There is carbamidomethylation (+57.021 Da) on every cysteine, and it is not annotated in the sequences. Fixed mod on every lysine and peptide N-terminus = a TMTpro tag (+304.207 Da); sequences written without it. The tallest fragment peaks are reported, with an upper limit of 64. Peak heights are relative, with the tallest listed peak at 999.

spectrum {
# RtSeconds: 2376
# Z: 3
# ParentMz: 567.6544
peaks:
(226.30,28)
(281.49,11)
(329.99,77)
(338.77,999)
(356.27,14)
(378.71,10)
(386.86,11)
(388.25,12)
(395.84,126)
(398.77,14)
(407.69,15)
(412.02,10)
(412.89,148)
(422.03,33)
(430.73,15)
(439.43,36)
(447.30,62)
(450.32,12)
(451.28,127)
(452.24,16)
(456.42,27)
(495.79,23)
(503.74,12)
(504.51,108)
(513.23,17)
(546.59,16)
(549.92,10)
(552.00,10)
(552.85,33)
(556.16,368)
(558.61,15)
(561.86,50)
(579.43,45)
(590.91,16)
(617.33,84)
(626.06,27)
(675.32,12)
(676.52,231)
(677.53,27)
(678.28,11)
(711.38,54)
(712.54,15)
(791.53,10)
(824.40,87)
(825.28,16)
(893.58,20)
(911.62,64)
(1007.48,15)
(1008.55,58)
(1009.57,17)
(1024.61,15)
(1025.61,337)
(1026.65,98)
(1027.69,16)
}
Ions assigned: {"451.28": "y1 +K", "226.30": "y1^2", "579.43": "y2 +Q", "676.52": "y3 +P", "338.77": "y3^2", "395.84": "y4^2 +N", "439.43": "y5^2 +S", "495.79": "y6^2 +I", "711.38": "b3 +QYD", "824.40": "b4 +I", "412.89": "b4^2", "911.62": "b5 +S", "456.42": "b5^2", "1025.61": "b6 +N", "893.58": "b5-H2O", "447.30": "b5-H2O^2", "1008.55": "b6-NH3", "504.51": "b6-H2O^2", "552.85": "b7-H2O^2", "452.24": "y1 13C", "677.53": "y3 13C", "712.54": "b3 13C", "825.28": "b4 13C", "1009.57": "b6-NH3 13C", "1026.65": "b6 13C"}
Putative peptide: QYDISNPQK
Assignment confidence: 99%
Calculated monoisotopic mass: 1699.9390 Da | Error: +1.4 ppm | Share of listed intensity explained: 75% | Bond coverage: 6 of 8 | Neutral mass: 1699.941 Da | Stretches of unproven order: Q1-D3

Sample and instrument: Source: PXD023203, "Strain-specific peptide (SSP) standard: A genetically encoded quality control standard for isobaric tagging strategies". The sample under study is from Mus musculus. Conditions of this sample: material: liver; mixed channels: liver from 8 mouse strains (129S1/SvImJ, A/J, C57BL/6J, CAST/EiJ, NOD/ShiLtJ, NZO/HlLtJ, PWK/PhJ, WSB/EiJ). For digestion, trypsin was used. Which instrument and fragmentation? Orbitrap Eclipse and CID. Fragment masses are of low resolution, good to about 0.5 m/z.